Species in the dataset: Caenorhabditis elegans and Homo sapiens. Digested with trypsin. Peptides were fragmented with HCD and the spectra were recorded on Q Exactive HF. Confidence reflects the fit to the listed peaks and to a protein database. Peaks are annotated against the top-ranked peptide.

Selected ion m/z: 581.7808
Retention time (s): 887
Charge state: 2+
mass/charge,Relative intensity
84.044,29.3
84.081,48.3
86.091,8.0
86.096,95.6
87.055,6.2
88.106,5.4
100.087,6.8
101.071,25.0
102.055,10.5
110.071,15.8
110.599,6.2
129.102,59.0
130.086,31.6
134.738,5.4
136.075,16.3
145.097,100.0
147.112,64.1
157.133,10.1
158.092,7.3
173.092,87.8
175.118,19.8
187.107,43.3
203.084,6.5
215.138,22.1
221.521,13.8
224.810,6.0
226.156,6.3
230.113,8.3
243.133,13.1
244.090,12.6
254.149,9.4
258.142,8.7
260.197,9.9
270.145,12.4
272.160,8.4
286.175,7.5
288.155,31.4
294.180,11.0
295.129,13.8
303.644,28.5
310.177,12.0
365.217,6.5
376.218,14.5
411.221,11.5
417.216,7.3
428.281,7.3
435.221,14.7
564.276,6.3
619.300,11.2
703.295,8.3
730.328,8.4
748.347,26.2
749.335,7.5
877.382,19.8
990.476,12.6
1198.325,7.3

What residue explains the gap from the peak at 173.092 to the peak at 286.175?
Peak-to-peak difference 113.083; matches leucine or isoleucine (L/I), residue mass 113.084.

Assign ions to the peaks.
147.112 (y1), 376.218 (y3), 619.300 (y5), 748.347 (y6), 877.382 (y7), 990.476 (y8), 173.092 (b2), 286.175 (b3), 129.102 (y1-H2O), 130.086 (y1-NH3), 258.142 (y2-NH3), 730.328 (y6-H2O), 145.097 (a2), 215.138 (int(LE-CO)), 230.113 (int(TQ)), 243.133 (int(LE)), 244.090 (int(EN)), 84.044 (imm. E-H2O), 84.081 (imm. K-NH3), 86.096 (imm. L/I), 87.055 (imm. N), 101.071 (imm. Q), 102.055 (imm. E)

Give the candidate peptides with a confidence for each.
TALEENETQK - 99%

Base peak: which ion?
Identity of m/z 145.097: a2 - the first 2 residues (TA), charge 1+, minus CO.

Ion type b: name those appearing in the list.
b2 and b3.

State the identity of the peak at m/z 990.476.
The peak at m/z 990.476 is assigned to y8, which represents the last 8 residues (LEENETQK), charge 1+.

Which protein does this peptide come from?
Small ribosomal subunit protein mS23 (MRPS23, Q9Y3D9, Homo sapiens), residues 160 to 169.